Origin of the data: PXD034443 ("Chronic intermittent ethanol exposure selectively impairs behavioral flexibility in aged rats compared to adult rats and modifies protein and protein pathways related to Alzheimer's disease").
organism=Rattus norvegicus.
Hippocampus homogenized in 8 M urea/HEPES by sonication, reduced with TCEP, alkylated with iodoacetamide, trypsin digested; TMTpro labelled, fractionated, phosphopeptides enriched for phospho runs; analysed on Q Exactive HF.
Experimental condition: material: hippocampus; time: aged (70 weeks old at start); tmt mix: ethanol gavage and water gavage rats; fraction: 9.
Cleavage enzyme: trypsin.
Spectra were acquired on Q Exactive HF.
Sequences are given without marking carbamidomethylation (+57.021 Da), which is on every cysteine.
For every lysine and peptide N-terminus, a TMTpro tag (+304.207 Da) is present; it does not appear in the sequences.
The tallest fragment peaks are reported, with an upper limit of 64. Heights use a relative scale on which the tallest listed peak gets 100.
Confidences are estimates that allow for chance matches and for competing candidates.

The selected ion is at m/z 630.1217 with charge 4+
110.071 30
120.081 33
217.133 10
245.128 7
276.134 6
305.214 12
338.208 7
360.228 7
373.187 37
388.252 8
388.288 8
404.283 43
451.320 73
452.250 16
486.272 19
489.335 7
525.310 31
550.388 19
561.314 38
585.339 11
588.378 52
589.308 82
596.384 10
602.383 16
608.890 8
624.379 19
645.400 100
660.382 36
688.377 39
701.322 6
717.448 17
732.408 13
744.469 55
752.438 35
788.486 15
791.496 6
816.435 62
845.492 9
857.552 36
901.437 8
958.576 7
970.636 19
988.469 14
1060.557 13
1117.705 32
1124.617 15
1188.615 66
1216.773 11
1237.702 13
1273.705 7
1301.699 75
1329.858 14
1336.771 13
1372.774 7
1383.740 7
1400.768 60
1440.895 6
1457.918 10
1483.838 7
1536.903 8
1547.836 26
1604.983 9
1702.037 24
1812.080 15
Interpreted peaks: 451.320 y1; 588.378 y2; 645.400 y3; 744.469 y4; 857.552 y5; 970.636 y6; 1117.705 y7; 1216.773 y8; 608.890 y8²⁺; 1329.858 y9; 1457.918 y10; 1604.983 y11; 1702.037 y12; 452.250 b1; 589.308 b2; 688.377 b3; 816.435 b4; 1060.557 b6; 1188.615 b7; 1301.699 b8; 1400.768 b9; 1547.836 b10; 1440.895 y10-NH3; 525.310 b2-CH4SO; 624.379 b3-CH4SO; 752.438 b4-CH4SO; 1124.617 b7-CH4SO; 1237.702 b8-CH4SO; 1336.771 b9-CH4SO; 1383.740 b9-NH3; 1483.838 b10-CH4SO; 561.314 a2; 660.382 a3; 1273.705 a8; 1372.774 a9; 217.133 internal PF-CO; 245.128 internal PF; 276.134 internal FQ; 360.228 internal IVF; 373.187 internal QPF; 486.272 internal PFQI; 585.339 internal PFQIV; 732.408 internal PFQIVF; 110.071 H immonium; 120.081 F immonium; 305.214 intact tag
Best hit: M[Oxidation]HVQPFQIVFLLVGHK
Reliability: 0.99
Modified residues: oxidation on M1
Molecular formula: C107[13C]14H191N25[15N]4O26S
Monoisotopic mass: 2516.4587 Da
Share of listed intensity explained: 85%
Backbone bonds with an ion: 15 of 15
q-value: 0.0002
Source protein: small monomeric GTPase (Rab39a, D3ZZP2)